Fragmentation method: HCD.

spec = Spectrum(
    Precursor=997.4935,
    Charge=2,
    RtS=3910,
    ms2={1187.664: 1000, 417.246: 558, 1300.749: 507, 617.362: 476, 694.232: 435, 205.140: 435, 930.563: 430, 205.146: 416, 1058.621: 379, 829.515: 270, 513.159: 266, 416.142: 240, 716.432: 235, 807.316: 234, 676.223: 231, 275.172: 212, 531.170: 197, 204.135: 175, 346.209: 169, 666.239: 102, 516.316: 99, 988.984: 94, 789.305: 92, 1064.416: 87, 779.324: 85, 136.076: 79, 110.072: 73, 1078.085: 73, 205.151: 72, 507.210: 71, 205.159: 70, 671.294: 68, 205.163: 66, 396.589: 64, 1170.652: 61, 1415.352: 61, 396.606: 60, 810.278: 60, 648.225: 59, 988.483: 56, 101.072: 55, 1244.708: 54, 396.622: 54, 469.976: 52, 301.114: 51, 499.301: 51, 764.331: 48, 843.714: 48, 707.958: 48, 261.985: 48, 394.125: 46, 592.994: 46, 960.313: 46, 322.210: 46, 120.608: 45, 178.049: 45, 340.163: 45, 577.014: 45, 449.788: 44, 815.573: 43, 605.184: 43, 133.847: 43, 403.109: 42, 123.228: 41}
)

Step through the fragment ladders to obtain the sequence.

The neutral mass is 1992.972 Da for the 2+ precursor at m/z 997.4935.

Starting from water plus a proton (19.018), the y series reads from the C-terminus:
y2 204.135: +185.117 = a gap that may be G + K (this step gives no order)
y3 275.172: +71.037 = A
y4 346.209: +71.037 = A
y5 417.246: +71.037 = A
y6 516.316: +99.070 = V
y7 617.362: +101.046 = T
y8 716.432: +99.070 = V
y9 829.515: +113.083 = L/I
y10 930.563: +101.048 = T
y11 1058.621: +128.058 = Q
y12 1187.664: +129.043 = E
y13 1300.749: +113.085 = L/I
Taking the last y ion from MH+ leaves 693.23 = a gap, left open

b series, N-terminal end first, starting from the mass of a proton (1.007):
b(n) 301.114: +300.107 = a gap that may be H + Y, or N + W (this step gives no order)
b(n) 416.142: +115.028 = D
b(n) 531.170: +115.028 = D
b(n) 694.232: +163.062 = Y
b(n) 807.316: +113.084 = L/I
b(n) 1064.416: +257.100 = a gap that may be A + W, or C(+57.02) + P, or E + Q (this step gives no order)

Together the steps give {300.107}DDYLEQTLVTVAAA{185.117}, with each open stretch written as its mass. L stands for leucine or isoleucine, which have the same mass.

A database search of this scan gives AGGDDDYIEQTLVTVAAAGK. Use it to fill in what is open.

300.107: AGGD, 300.107 by calculation
185.117: GK, 185.116 by calculation
Total: 1992.964 Da calculated, 1992.972 Da from the precursor.

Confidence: almost certain
Fragment ions:
204.135,y2
275.172,y3
346.209,y4
417.246,y5
516.316,y6
617.362,y7
716.432,y8
829.515,y9
930.563,y10
1058.621,y11
1187.664,y12
1300.749,y13
301.114,b4
416.142,b5
531.170,b6
694.232,b7
807.316,b8
1064.416,b10
513.159,b6-H2O
676.223,b7-H2O
789.305,b8-H2O
101.072,a2
666.239,a7
779.324,a8
988.483,parent-H2O^2
988.984,parent-NH3^2
394.125,DDY internal
403.109,GDDD internal
507.210,DDYI internal
136.076,immonium Y